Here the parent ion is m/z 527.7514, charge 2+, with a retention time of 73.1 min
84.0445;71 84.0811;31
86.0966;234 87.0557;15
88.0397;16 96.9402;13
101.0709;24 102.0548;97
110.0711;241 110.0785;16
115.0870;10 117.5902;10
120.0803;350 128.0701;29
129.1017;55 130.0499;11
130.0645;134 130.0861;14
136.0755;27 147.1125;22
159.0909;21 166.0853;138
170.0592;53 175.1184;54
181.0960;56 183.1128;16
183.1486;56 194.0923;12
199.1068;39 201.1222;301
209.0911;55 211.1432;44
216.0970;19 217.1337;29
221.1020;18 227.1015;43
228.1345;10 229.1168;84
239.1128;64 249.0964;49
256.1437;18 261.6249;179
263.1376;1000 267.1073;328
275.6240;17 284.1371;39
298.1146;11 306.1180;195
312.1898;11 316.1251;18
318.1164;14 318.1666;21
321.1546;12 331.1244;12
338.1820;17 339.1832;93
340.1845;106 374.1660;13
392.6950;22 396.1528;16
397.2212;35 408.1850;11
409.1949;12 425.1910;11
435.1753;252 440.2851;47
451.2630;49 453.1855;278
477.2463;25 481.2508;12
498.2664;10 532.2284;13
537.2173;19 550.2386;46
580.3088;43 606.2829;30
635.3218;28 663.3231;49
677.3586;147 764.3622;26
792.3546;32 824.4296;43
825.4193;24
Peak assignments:
263.1376	y2
120.0803	immonium F
267.1073	b2
453.1855	b3
435.1753	b3-H2O
110.0711	immonium H
86.0966	immonium L/I
166.0853	y1
340.1845	int(PIE)
102.0548	immonium E
84.0445	immonium E-H2O
239.1128	a2
183.1486	int(PI-CO)
209.0911	int(EP-H2O)
663.3231	b5
249.0964	b2-H2O
550.2386	b4
211.1432	int(PI)
227.1015	int(EP)
199.1068	int(EP-CO)
284.1371	int(WP)
397.2212	int(WPI)
635.3218	a5
159.0909	immonium W
256.1437	int(WP-CO)
316.1251	int(EW)
275.6240	b4^2
532.2284	b4-H2O
374.1660	y3-H2O
298.1146	int(EW-H2O)
425.1910	a3
Hits:
- HEWPIEPF - 0.98
Formula: C52H67N11O13
Theoretical neutral mass: 1053.4920 Da
Precursor mass error: -3.5 ppm
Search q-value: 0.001
Observed mass: 1053.488 Da
Cleavage: one end was not made by the enzyme

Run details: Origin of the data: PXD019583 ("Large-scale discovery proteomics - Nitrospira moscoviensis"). Organism: Nitrospira moscoviensis. Sample conditions: run type: fraction series; strain: M-1; genome: NZ_CP011801.1; material: cells; medium: NOB mineral salts medium with nitrite; setting: membrane bioreactor, steady state; extract: soluble protein fraction, high pH reversed-phase fractionated; fraction: high pH fraction 4. The protease used was trypsin. Measured on Q Exactive.